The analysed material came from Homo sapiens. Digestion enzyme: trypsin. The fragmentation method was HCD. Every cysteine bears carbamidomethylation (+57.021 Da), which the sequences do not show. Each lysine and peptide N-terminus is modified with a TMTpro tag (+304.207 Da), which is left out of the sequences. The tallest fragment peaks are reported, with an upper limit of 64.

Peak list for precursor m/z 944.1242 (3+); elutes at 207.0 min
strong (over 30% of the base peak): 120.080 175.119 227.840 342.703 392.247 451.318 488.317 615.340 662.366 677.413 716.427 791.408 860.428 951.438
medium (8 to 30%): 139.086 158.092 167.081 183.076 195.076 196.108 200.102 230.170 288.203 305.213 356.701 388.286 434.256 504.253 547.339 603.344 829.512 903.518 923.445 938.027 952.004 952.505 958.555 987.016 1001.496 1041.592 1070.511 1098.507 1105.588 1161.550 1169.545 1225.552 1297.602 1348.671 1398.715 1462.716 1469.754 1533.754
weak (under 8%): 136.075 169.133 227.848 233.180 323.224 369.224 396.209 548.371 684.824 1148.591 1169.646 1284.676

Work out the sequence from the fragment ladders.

Precursor at m/z 944.1242 and 3+, hence neutral mass 2829.351 Da.

Beginning at water plus a proton (19.018), read the y ions from the C-terminus:
y1 175.119: +156.101 = R
y2 288.203: +113.084 = L/I
y4 488.317: +200.114 = a gap, perhaps L/I + S, or T + V
y5 603.344: +115.027 = D
y6 716.427: +113.083 = L/I
y7 829.512: +113.085 = L/I
y8 958.555: +129.043 = E
y9 1105.588: +147.033 = M(+15.99)
y11 1348.671: +243.083 = a gap, perhaps D + Q, or E + N, or G + W
y12 1462.716: +114.045 = N
y13 1533.754: +71.038 = A
Gap from the last y ion to MH+: 1296.60 = an unresolved gap

The b-ion series, read from the N-terminus, with a start of 1.007 (one proton):
b1 434.256: +433.249 = E with the terminal +304.21
b2 547.339: +113.083 = L/I
b3 662.366: +115.027 = D
b4 791.408: +129.042 = E
b5 951.438: +160.030 = C(+57.02)
b6 1098.507: +147.069 = F
b7 1169.545: +71.038 = A
b8 1297.602: +128.057 = Q

Partial sequence: ELDECFAQAN(243.083 Da)M[Oxidation]ELLD(200.114 Da)LR. I and L are not distinguished.

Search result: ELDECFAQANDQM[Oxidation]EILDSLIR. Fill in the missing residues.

243.083: DQ, 243.086 by calculation
200.114: SL, 200.116 by calculation
The whole peptide comes to 2829.349 Da, against 2829.351 measured.

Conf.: 99%
Matched peaks: y1 +R (175.119) | y2 +I (288.203) | y4 +SL (488.317) | y5 +D (603.344) | y6 +L (716.427) | y7 +I (829.512) | y8 +E (958.555) | y9 +M[Oxidation] (1105.588) | y11 +DQ (1348.671) | y12 +N (1462.716) | y13 +A (1533.754) | b1 +E (434.256) | b2 +L (547.339) | b3 +D (662.366) | b4 +E (791.408) | b5 +C (951.438) | b6 +F (1098.507) | b7 +A (1169.545) | b8 +Q (1297.602) | y1-NH3 (158.092) | y9-CH4SO (1041.592) | y10-CH4SO (1169.646) | y11-CH4SO (1284.676) | y12-CH4SO (1398.715) | y13-CH4SO (1469.754) | a5 (923.445) | a6 (1070.511) | internal-AQ (200.102) | imm(F) (120.080) | cleaved tag (305.213)